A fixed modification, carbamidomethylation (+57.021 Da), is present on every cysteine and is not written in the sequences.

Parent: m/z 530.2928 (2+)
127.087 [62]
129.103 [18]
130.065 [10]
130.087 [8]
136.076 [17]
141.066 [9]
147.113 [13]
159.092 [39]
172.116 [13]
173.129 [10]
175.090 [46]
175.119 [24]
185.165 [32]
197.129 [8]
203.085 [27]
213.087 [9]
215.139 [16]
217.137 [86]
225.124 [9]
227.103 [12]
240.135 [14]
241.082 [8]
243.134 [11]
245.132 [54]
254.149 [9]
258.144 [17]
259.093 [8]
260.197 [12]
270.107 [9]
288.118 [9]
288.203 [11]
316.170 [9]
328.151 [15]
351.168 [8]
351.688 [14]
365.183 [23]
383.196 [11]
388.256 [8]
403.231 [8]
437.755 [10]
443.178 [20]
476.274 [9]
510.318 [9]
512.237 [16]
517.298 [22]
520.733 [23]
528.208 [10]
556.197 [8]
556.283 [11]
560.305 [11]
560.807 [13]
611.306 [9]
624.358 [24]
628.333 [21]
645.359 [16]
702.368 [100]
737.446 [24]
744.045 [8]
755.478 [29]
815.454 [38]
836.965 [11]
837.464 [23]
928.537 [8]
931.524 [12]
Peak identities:
147.113	y1
260.197	y2
476.274	y4
702.368	y6
351.688	y6++
815.454	y7
928.537	y8
245.132	b2
129.103	y1-H2O
130.087	y1-NH3
217.137	a2
328.151	internal PET
443.178	internal PETD
Best candidate: MLLPETDLK
Est. probability: 0.99
PTMs: none; Calculated monoisotopic mass: 1058.5682 Da; Explained intensity: 33%; Cleavages seen: 6 of 8; Neutral mass: 1058.571 Da; Residues the ladder does not order: P4-E5, T6-D7

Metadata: Biological source: Moorella thermoacetica ATCC 39073. Conditions of this sample: strain: ATCC 39073. Digestion protease: trypsin. Spectra were acquired by HCD fragmentation; the instrument was Orbitrap Fusion Lumos.